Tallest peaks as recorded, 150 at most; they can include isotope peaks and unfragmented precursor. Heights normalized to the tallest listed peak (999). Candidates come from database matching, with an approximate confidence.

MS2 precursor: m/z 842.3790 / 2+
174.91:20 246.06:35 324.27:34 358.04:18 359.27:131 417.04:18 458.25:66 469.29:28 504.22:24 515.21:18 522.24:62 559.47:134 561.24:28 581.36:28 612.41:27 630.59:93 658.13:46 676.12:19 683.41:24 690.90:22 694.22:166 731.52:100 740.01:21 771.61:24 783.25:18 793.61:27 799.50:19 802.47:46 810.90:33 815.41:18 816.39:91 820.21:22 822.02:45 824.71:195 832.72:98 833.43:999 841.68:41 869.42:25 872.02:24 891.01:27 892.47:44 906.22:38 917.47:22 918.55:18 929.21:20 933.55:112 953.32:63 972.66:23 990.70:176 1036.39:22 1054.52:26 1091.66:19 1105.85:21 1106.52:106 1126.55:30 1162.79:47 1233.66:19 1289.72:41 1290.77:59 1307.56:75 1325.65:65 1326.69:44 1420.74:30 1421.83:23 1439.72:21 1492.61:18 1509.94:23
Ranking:
- TSDM[Oxidation]AGDGTTTATVLAR | 0.99
Precursor mass error: -20.6 ppm | Matched intensity: 65% | Bonds covered: 12 of 16 | Order not shown by the fragments: T1-D3, M4-A5, T13-V14
Matched peaks: 833.43 is precursor-H2O++, 990.70 is y10, 694.22 is b7, 559.47 is y5, 359.27 is y3, 933.55 is y9, 731.52 is y7, 832.72 is y8, 630.59 is y6, 1307.56 is b14-H2O, 1325.65 is b14, 953.32 is b10, 522.24 is b5, 1162.79 is y12, 1326.69 is b14 isotope, 246.06 is y2, 1420.74 is b15-H2O, 561.24 is b6-H2O, 612.41 is y6-H2O, 1054.52 is b11, 504.22 is b5-H2O, 972.66 is y10-H2O, 1509.94 is b16, 1421.83 is b15-H2O isotope, 1036.39 is b11-H2O, 690.90 is y14++, 1105.85 is y11

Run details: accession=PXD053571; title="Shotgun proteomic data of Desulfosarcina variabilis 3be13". The specimen is from Desulfosarcina variabilis str. Montpellier. Sample conditions: strain: 3be13; material: cell pellet. The proteins were cleaved with trypsin. These spectra were measured on Bruker Daltonics amaZon series. The fragment scans are low resolution (about ±0.5 m/z).